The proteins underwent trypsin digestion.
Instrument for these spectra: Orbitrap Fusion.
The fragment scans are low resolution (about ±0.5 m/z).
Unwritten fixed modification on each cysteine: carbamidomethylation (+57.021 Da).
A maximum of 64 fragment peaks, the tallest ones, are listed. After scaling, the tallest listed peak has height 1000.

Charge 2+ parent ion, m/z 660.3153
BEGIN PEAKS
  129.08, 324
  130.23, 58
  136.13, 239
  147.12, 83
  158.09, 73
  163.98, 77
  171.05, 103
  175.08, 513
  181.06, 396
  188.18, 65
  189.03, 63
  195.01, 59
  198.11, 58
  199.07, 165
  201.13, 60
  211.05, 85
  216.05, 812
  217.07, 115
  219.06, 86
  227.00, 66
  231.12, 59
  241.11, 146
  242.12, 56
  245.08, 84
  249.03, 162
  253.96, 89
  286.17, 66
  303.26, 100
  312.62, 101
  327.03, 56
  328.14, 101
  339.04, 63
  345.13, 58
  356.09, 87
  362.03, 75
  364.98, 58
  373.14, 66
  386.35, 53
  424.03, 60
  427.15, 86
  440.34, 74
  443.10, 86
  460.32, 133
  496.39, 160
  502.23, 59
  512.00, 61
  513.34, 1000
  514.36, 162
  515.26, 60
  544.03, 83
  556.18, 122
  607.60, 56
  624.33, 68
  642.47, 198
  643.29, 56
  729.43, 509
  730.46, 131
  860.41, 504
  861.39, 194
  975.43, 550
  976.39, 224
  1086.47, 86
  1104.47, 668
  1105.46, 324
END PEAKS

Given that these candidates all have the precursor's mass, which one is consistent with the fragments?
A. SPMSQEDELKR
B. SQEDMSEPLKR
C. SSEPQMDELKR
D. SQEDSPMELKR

Pick B, SQEDMSEPLKR.

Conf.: very high
Peak identities:
158.09  y1-NH3
175.08  y1
188.18  a2
198.11  b2-H2O
199.07  b2-NH3
216.05  b2
286.17  y2-NH3
303.26  y2
312.62  y5-H2O 2+
327.03  b3-H2O
328.14  b3-NH3
345.13  b3
443.10  b4-NH3
460.32  b4
496.39  y4-NH3
513.34  y4
514.36  y4 isotope
624.33  y5-H2O
642.47  y5
643.29  y5 isotope
729.43  y6
730.46  y6 isotope
860.41  y7
861.39  y7 isotope
975.43  y8
976.39  y8 isotope
1086.47  y9-H2O
1104.47  y9
1105.46  y9 isotope